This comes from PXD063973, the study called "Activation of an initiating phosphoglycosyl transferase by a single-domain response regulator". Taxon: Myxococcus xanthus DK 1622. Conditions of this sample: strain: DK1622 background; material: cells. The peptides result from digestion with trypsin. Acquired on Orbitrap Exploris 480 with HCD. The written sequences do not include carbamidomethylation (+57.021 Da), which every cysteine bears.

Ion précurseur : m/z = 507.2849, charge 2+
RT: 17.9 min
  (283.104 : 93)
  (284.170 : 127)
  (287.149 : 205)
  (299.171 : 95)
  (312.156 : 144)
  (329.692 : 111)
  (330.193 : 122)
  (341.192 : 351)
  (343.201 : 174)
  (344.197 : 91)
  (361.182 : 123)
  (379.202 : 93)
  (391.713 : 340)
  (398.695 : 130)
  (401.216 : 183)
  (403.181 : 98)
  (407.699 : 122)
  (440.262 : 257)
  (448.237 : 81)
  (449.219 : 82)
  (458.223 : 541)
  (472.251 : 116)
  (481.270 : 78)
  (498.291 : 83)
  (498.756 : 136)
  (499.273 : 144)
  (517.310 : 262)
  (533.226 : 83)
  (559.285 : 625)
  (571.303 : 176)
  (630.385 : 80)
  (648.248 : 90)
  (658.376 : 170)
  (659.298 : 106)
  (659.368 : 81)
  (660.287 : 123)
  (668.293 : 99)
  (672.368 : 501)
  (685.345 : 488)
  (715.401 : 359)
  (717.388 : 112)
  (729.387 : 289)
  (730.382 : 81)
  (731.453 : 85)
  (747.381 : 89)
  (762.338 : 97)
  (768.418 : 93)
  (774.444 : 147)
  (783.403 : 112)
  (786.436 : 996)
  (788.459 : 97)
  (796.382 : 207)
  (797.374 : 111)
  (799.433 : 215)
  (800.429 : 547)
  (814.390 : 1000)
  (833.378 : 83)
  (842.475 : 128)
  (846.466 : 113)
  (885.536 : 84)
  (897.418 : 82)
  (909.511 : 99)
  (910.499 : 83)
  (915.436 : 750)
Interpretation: NIAGPLAETK (90%)
Elemental formula: C44H76N12O15
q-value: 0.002
Taxon: Myxococcus xanthus
Measured neutral mass: 1012.555 Da
Residues the ladder does not order: N1-I2, P5-L6, A7-K10
Ions assigned: 299.171 b_3+; 329.692 y_6++; 448.237 y_4+; 658.376 y_6+; 715.401 y_7+; 768.418 y_8-H2O+; 786.436 y_8+